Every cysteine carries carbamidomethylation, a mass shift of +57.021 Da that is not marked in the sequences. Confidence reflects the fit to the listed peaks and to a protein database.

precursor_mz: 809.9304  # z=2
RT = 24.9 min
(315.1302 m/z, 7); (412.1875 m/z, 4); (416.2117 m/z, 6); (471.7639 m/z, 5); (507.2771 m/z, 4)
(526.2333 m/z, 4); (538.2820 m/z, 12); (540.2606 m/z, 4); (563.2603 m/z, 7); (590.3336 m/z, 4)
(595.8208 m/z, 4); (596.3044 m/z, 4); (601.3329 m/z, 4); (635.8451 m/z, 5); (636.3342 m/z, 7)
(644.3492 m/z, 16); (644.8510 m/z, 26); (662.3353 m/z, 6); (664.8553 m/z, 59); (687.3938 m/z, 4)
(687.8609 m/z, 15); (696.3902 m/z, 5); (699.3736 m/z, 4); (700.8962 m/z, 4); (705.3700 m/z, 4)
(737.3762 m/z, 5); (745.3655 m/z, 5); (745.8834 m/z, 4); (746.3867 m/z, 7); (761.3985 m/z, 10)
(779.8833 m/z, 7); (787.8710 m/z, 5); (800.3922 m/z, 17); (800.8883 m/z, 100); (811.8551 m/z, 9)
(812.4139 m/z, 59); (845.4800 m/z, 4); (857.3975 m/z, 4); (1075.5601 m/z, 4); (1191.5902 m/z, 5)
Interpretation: SMIPHHAAAILMAQK
Confidence: strong, 90%
Formula: C71H119N21O18S2
Mass error: -1.3 ppm
Matched intensity: 8%
Observed mass: 1617.846 Da
Peak annotations:
(315.1302 m/z, 7) n/a; (412.1875 m/z, 4) n/a; (416.2117 m/z, 6) n/a; (471.7639 m/z, 5) n/a; (507.2771 m/z, 4) n/a
(526.2333 m/z, 4) n/a; (538.2820 m/z, 12) n/a; (540.2606 m/z, 4) n/a; (563.2603 m/z, 7) n/a; (590.3336 m/z, 4) y5
(595.8208 m/z, 4) y11++; (596.3044 m/z, 4) n/a; (601.3329 m/z, 4) n/a; (635.8451 m/z, 5) y12-NH3++; (636.3342 m/z, 7) n/a
(644.3492 m/z, 16) y12++; (644.8510 m/z, 26) n/a; (662.3353 m/z, 6) n/a; (664.8553 m/z, 59) n/a; (687.3938 m/z, 4) n/a
(687.8609 m/z, 15) n/a; (696.3902 m/z, 5) n/a; (699.3736 m/z, 4) n/a; (700.8962 m/z, 4) y13++; (705.3700 m/z, 4) n/a
(737.3762 m/z, 5) n/a; (745.3655 m/z, 5) n/a; (745.8834 m/z, 4) n/a; (746.3867 m/z, 7) n/a; (761.3985 m/z, 10) n/a
(779.8833 m/z, 7) n/a; (787.8710 m/z, 5) n/a; (800.3922 m/z, 17) n/a; (800.8883 m/z, 100) n/a; (811.8551 m/z, 9) n/a
(812.4139 m/z, 59) n/a; (845.4800 m/z, 4) y8; (857.3975 m/z, 4) n/a; (1075.5601 m/z, 4) n/a; (1191.5902 m/z, 5) n/a

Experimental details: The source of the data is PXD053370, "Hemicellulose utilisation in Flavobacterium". The sample comes from Flavobacterium sp. F52. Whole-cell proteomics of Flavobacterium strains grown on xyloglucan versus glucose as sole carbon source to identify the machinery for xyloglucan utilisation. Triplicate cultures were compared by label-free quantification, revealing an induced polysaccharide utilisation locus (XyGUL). Sample details: strain: DSM2064 (UW101); material: whole cells; medium: minimal A medium with xyloglucan. Digest: trypsin. The instrument was Orbitrap Fusion.